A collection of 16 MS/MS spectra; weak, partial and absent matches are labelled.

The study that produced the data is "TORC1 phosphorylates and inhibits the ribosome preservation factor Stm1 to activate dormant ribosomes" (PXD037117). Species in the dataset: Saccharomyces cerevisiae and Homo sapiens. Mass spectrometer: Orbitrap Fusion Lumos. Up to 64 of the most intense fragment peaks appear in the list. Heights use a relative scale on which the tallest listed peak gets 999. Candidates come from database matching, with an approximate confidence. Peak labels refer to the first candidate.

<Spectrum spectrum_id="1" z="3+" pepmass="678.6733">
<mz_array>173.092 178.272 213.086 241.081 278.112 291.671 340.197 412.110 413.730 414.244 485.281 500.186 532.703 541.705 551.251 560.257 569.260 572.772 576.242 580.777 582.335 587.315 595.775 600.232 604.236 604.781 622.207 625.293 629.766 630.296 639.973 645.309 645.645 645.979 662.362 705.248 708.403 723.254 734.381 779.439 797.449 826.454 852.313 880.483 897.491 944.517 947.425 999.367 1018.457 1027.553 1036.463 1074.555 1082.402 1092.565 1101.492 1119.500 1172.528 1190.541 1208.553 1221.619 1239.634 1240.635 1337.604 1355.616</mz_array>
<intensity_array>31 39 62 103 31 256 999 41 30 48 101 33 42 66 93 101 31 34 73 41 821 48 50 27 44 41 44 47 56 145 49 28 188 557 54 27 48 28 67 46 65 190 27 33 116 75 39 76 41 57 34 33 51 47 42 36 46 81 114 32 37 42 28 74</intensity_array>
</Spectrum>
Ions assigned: y4 (414.244), y5 +A (485.281), y6 +P (582.335), y6^2+ (291.671), y7^2+ +P (340.197), y8 +F (826.454), y8^2+ (413.730), y9 +A (897.491), b3 +ETT(ph) (412.110), b9 (1036.463), b10^2+ +T (569.260), b11 +A (1208.553), b11^2+ (604.781), b12 +F (1355.616), y7-17 (662.362), b2-18 (213.086), b5-18 (604.236), b8-18 (947.425), b9-18 (1018.457), b10-18 (1119.500), b10-18^2+ (560.257), b11-18 (1190.541), b11-18^2+ (595.775), b12-18 (1337.604), internal AT (173.092)
Best match: ETT(ph)PIKTNATAFPPAAAPR
Reliability: 65%
Other candidates: ET(ph)TPIKTNATAFPPAAAPR - 35%
Localization is not certain.

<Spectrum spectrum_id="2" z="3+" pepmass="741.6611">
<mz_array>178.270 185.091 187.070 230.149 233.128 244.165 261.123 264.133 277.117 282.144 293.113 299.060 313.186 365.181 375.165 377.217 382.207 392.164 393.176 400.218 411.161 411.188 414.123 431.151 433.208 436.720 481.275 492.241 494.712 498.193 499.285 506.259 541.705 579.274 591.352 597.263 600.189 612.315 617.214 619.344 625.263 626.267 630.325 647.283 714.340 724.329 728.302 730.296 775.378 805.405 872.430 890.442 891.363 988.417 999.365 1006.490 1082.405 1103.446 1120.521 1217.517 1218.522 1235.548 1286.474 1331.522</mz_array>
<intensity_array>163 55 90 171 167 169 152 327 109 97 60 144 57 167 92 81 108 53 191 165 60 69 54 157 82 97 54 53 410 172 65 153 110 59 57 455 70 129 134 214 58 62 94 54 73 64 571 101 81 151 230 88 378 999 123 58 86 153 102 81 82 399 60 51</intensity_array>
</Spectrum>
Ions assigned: y2 +PK (244.165), y3 +S(ph) (411.161), y4 +S (498.193), y5 +V (597.263), y6 +M (728.302), y7 +Y (891.363), y8 +P (988.417), y8^2+ (494.712), y9 +D (1103.446), y12 +GGN (1331.522), b2 +TK (230.149), b3 +F (377.217), b4 +E (506.259), b5 +I (619.344), b7 +GE (805.405), b11 (1120.521), b12 +D (1235.548), y3-98 (313.186), y4-98 (400.218), y5-98 (499.285), y6-98 (630.325), y8-98 (890.442), b12-17 (1218.522), a5 (591.352), internal GE (187.070), internal PY-28 (233.128), internal PY (261.123), internal FE (277.117), internal PYM (392.164)
Best match: TKFEIGESGGNDPYMVSS(ph)PK
Reliability: 98%
Other candidates: none
Modifications: phosphorylation on S18

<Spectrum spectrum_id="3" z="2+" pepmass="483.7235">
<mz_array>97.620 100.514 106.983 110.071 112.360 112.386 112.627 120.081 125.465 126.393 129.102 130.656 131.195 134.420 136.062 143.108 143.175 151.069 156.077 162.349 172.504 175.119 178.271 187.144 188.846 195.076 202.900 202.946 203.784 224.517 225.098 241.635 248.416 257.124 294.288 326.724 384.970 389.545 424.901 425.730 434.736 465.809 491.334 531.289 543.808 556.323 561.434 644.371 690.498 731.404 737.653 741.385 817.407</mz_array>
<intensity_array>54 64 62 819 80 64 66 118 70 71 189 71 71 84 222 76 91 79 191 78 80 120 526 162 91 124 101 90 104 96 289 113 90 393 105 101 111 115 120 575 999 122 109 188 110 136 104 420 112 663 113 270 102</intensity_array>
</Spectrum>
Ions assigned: y1 +R (175.119), b2 +HS (225.098), y5-98 (531.289), y6-98 (644.371), y7-98 (731.404), p-98^2+ (434.736), imm(H) (110.071)
Best match: HSILS(ph)SSR
Reliability: 50%
Other candidates: HSILSS(ph)SR - 30%; HSILSSS(ph)R - 15%
Localization is not certain.

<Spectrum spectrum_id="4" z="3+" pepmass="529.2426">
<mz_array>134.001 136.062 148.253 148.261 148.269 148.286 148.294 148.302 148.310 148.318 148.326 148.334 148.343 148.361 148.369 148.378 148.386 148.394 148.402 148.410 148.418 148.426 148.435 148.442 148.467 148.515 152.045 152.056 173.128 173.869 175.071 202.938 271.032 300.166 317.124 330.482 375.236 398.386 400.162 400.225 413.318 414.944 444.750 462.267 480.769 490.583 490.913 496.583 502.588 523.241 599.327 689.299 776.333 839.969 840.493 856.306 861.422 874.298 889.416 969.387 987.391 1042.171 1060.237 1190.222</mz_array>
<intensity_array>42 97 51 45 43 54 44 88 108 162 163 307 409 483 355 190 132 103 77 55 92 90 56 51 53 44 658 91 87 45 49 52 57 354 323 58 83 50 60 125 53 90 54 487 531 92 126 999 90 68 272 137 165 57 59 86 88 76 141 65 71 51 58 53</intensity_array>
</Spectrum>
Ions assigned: no assignments
Best match: not identified

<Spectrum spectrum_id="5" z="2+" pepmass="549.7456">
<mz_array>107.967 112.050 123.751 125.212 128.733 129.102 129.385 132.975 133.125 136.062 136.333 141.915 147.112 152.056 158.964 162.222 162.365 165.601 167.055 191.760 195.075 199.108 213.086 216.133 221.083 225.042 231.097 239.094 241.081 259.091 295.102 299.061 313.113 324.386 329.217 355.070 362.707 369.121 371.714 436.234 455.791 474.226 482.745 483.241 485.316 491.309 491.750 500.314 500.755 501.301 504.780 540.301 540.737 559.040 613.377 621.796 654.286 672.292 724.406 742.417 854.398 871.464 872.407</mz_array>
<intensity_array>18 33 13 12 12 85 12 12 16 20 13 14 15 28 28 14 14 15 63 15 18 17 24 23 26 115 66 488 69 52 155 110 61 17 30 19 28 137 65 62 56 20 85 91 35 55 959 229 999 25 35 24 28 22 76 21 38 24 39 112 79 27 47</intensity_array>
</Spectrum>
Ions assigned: y1 +K (147.112), b2 +EE (259.091), b5 +EQR (672.292), y1-18 (129.102), y2-98 (216.133), y3-98 (329.217), y4-98 (485.316), y5-98 (613.377), y6-98 (742.417), y6-98^2+ (371.714), y7-98 (871.464), y7-98^2+ (436.234), b2-18 (241.081), b5-18 (654.286), b7-98 (854.398), a2 (231.097), p-98^2+ (500.755), p-18^2+ (540.737)
Best match: EEEQRLS(ph)K
Reliability: 99%
Other candidates: none
Modifications: phosphorylation on S7

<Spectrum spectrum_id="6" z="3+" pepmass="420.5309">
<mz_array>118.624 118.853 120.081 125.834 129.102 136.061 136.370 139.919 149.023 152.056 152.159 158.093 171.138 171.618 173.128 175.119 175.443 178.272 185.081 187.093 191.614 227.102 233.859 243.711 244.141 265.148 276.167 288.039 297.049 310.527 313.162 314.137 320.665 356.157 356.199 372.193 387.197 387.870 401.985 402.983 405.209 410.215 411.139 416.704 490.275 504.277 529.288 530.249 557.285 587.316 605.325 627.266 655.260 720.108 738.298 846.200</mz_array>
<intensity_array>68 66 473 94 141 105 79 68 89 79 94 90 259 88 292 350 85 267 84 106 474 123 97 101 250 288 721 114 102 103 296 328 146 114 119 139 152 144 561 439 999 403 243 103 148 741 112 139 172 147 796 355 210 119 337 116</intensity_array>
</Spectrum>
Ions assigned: y1 +R (175.119), y2 +T (276.167), y3 +E (405.209), y4 +V (504.277), y5 +T (605.325), b2 +SR (244.141), b3 +S(ph) (411.139), b5 +PF (655.260), y1-17 (158.093), y3-18 (387.197), y5-18 (587.316), b3-98 (313.162), b4-98 (410.215), b5-98 (557.285), b6-18 (738.298), a5 (627.266), p-98^3+ (387.870), imm(F) (120.081)
Best match: SRS(ph)PFTVETR
Reliability: 98%
Other candidates: none
Modifications: phosphorylation on S3

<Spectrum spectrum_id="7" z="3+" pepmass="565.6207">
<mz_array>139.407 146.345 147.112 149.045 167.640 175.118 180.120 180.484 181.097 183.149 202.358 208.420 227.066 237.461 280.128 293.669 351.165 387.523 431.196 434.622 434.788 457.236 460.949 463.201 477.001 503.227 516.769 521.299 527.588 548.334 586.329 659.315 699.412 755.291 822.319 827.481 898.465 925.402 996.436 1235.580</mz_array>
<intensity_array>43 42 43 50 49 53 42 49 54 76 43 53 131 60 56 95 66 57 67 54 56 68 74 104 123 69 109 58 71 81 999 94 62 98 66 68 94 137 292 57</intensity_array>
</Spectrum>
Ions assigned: no assignments
Best match: not identified

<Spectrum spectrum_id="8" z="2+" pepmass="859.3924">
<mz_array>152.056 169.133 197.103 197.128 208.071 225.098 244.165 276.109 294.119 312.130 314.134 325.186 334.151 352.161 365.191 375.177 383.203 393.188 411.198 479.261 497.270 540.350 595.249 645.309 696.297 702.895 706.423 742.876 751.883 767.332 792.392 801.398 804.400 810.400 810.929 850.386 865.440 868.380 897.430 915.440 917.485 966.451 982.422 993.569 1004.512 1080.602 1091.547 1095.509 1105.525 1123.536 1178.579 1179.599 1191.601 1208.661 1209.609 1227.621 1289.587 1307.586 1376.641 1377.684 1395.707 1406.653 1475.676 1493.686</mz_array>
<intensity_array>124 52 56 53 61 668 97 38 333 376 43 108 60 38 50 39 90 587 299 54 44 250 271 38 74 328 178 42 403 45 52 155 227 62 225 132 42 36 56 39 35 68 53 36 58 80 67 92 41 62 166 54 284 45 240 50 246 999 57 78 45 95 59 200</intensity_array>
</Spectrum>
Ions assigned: y2 +PK (244.165), y5 +PSS(ph) (595.249), y6 +T (696.297), y7 +A (767.332), y8 +T (868.380), y9 +N (982.422), y10 +L (1095.509), y13 +VPD (1406.653), y14 +S (1493.686), b2 +SH (225.098), b3 +S (312.130), b4 +V (411.198), b11 (1123.536), y5-98 (497.270), y12-98 (1209.609), y14-98 (1395.707), y14-18 (1475.676), b3-18 (294.119), b4-18 (393.188), b11-18 (1105.525), b13-18^2+ (645.309), b14-98 (1376.641), a2 (197.103), a4 (383.203), p-98^2+ (810.400), internal VP-28 (169.133), internal VP (197.128)
Best match: SHSVPDLNTATPSS(ph)PK
Reliability: 55%
Other candidates: SHSVPDLNTATPS(ph)SPK - 40%
Localization is not certain.

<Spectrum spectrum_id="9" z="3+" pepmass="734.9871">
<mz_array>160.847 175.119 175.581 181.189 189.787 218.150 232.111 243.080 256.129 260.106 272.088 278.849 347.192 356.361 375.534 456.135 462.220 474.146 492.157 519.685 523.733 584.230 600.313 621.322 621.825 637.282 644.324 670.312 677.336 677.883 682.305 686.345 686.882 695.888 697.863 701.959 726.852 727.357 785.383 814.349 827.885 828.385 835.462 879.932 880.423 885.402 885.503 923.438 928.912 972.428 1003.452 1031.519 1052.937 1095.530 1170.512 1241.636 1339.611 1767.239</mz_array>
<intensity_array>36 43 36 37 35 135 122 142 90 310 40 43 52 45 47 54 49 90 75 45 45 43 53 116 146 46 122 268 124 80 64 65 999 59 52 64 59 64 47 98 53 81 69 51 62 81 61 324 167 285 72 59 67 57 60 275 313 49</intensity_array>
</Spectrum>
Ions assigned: y2 +AK (218.150), y3 +E (347.192), y4 +D (462.220), y12 (1339.611), y12^2+ (670.312), y13^2+ +L (726.852), y15^2+ +SD (827.885), y16^2+ +D (885.402), y18^2+ +SS (972.428), y19^3+ +C(cam) (701.959), b2 +VC(cam) (260.106), y6-98 (644.324), y8-98 (885.503), y12-98 (1241.636), y12-98^2+ (621.322), y17-98^2+ (879.932), y18-98^2+ (923.438), y19-98^2+ (1003.452), a2 (232.111), y12-98^2+ 13C (621.825), y13^2+ 13C (727.357), y15^2+ 13C (828.385), y17-98^2+ 13C (880.423)
Best match: VC(cam)SSDSDLPGSDIKS(ph)LDEAK
Reliability: 98%
Other candidates: none
Modifications: carbamidomethylation on C2 and phosphorylation on S15

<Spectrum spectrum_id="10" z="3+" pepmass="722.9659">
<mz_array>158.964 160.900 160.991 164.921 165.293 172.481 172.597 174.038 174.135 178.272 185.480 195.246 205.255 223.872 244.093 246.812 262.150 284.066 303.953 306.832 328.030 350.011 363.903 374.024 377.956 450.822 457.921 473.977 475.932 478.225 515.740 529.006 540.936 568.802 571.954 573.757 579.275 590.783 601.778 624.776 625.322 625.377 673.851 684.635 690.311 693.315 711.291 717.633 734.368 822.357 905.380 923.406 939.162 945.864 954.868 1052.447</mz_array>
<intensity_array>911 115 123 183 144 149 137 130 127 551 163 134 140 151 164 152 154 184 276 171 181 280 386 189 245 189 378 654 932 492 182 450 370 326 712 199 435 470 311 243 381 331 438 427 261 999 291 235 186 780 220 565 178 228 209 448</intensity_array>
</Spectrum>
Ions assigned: no assignments
Best match: no reliable match

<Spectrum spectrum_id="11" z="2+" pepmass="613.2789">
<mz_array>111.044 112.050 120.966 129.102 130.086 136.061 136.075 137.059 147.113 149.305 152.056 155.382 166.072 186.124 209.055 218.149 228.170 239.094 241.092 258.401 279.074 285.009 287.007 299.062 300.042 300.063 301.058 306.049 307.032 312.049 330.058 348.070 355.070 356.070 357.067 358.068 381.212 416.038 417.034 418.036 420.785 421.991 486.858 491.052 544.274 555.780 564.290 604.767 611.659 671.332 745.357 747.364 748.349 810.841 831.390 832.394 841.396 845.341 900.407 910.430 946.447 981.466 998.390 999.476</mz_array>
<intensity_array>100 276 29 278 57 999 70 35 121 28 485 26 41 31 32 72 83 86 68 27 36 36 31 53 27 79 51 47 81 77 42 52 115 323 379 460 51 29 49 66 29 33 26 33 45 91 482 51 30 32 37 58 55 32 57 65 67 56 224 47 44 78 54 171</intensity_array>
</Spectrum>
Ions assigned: y1 +K (147.113), y2 +A (218.149), y3 +Y (381.212), y4 +Y (544.274), y7 +SAE (831.390), y8 +S(ph) (998.390), b2 +KV (228.170), b7 (845.341), y1-18 (129.102), y1-17 (130.086), y8-98 (900.407), y9-98 (999.476), b7-98 (747.364), b8-98 (910.430), b9-98 (981.466), p-98^2+ (564.290), p-17^2+ (604.767), imm(Y) (136.075)
Best match: KVS(ph)SAEYYAK
Reliability: 90%
Other candidates: KVSS(ph)AEYYAK - 10%
Localization is not certain.
Modifications: phosphorylation on S3

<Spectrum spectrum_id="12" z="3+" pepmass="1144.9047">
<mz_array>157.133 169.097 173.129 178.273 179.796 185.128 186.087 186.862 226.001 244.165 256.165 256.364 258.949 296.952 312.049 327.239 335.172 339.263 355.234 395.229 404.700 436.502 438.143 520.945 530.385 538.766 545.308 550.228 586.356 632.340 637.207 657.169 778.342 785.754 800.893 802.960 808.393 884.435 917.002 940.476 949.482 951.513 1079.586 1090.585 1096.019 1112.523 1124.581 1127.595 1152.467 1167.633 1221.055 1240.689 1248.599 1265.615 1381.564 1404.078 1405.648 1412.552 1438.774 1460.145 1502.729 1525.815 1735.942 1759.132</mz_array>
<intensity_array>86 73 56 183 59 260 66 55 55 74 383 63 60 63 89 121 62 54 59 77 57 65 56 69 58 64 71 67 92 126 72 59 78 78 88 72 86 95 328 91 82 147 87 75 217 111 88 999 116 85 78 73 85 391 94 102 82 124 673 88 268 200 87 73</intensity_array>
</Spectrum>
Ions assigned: no assignments
Best match: unassigned

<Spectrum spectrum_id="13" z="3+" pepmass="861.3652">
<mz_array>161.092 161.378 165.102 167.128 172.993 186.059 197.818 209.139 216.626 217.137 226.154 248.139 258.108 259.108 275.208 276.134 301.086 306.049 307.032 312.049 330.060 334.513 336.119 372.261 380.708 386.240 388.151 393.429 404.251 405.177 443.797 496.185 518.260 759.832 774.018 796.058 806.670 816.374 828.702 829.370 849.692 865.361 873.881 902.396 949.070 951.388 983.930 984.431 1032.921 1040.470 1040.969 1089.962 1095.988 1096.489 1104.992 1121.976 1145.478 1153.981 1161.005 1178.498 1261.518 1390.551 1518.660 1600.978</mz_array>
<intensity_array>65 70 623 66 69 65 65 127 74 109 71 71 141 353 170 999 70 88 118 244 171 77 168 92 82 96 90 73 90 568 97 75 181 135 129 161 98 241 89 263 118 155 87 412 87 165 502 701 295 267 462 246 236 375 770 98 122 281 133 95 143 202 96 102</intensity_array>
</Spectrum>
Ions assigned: y2 +KK (275.208), y3 +E (404.251), y14^2+ (865.361), y16^2+ +GD (951.388), y17^2+ +Y (1032.921), y19^2+ +EL (1153.981), b2 +FQ (276.134), b3 +E (405.177), b4 +L (518.260), y3-18 (386.240), y11-98 (1261.518), y12-98 (1390.551), y13-98 (1518.660), y13-98^2+ (759.832), y14-98^2+ (816.374), y15-98^2+ (873.881), y16-98^2+ (902.396), y17-98^2+ (983.930), y18-98^2+ (1040.470), y19-98^2+ (1104.992), b2-17 (259.108), b3-17 (388.151), a2 (248.139), p-98^3+ (828.702), internal QE (258.108), internal YGD (336.119), y17-98^2+ 13C (984.431), y18-98^2+ 13C (1040.969)
Best match: FQELYGDIKEGEDES(ph)ENDEKK
Reliability: 99%
Other candidates: none
Modifications: phosphorylation on S15

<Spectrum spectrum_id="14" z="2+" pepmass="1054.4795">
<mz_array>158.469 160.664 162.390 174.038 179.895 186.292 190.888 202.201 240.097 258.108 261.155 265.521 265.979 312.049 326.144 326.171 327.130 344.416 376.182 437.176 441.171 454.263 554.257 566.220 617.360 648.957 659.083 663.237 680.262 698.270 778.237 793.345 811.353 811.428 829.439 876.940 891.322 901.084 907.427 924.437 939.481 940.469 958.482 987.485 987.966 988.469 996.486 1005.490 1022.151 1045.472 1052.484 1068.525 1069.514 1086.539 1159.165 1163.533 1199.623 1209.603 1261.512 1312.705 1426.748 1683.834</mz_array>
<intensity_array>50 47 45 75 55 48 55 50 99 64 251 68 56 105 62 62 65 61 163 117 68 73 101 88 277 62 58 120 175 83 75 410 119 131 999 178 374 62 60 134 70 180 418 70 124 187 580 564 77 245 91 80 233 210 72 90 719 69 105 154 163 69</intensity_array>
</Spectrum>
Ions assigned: y2 +NK (261.155), y3 +D (376.182), y5 +LK (617.360), y7 +PD (829.439), y8 +E (958.482), y9 +Q (1086.539), y10 +L (1199.623), y11 +I (1312.705), y12 +N (1426.748), b2 +EQ (258.108), y7-18 (811.428), y8-18 (940.469), y9-18 (1068.525), y9-17 (1069.514), y15-98^2+ (876.940), b2-18 (240.097), b3-98 (327.130), b6-98 (698.270), b6-18 (778.237), b7-98 (811.353), b7-18 (891.322), b10-18 (1261.512), p-98^2+ (1005.490), p-18^2+ (1045.472), internal PDL (326.171), internal PDLK (454.263)
Best match: EQS(ph)QENILQEPDLKDNK
Reliability: 99%
Other candidates: none
Modifications: phosphorylation on S3

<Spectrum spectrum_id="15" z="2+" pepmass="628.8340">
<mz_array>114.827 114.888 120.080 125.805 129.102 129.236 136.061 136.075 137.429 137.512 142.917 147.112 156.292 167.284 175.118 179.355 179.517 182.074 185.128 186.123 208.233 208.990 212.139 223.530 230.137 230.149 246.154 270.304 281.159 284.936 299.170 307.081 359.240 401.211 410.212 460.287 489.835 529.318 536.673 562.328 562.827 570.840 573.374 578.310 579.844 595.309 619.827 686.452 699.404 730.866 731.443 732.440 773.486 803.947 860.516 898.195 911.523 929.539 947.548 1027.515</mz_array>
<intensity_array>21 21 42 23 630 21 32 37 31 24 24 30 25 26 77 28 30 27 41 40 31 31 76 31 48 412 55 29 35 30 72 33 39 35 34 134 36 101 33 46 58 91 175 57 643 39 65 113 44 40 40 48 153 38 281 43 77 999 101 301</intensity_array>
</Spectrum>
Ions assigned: y1 +R (175.118), y2 +A (246.154), y3 +L (359.240), y4 +T (460.287), y5 +L (573.374), y6 +I (686.452), y7 +S (773.486), y8 +S (860.516), y9 +S(ph) (1027.515), y10^2+ +K (578.310), b2 +TK (230.149), y9-98 (929.539), y10-98^2+ (529.318), b2-18 (212.139), b3-98 (299.170), b7-98 (699.404), p-98^2+ (579.844), p-18^2+ (619.827), internal LA (185.128)
Best match: TKS(ph)SSILTLAR
Reliability: 98%
Other candidates: none
Modifications: phosphorylation on S3

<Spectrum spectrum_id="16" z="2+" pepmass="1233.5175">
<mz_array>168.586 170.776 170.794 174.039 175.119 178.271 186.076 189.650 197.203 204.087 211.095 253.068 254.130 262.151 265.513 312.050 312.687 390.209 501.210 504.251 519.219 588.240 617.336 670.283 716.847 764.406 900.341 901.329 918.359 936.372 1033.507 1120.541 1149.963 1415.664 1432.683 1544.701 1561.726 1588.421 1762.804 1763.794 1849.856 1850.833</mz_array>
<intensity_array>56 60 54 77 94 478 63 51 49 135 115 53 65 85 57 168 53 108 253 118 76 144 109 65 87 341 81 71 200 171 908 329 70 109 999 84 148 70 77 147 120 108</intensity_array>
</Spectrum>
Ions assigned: y1 +R (175.119), y2 +S (262.151), y3 +Q (390.209), y4 +N (504.251), y5 +L (617.336), y6 +F (764.406), y9 +PGD (1033.507), y10 +S (1120.541), y13 +PTN (1432.683), y13^2+ (716.847), y14 +E (1561.726), y16 +SN (1762.804), y13-17 (1415.664), y14-17 (1544.701), b6-98 (519.219), b10-98 (936.372), y16 13C (1763.794)
Best match: S(ph)SFSGASSNEPTNSPGDFLNQSR
Reliability: 35%
Other candidates: SSFS(ph)GASSNEPTNSPGDFLNQSR - 35%; SS(ph)FSGASSNEPTNSPGDFLNQSR - 25%
Localization is not certain.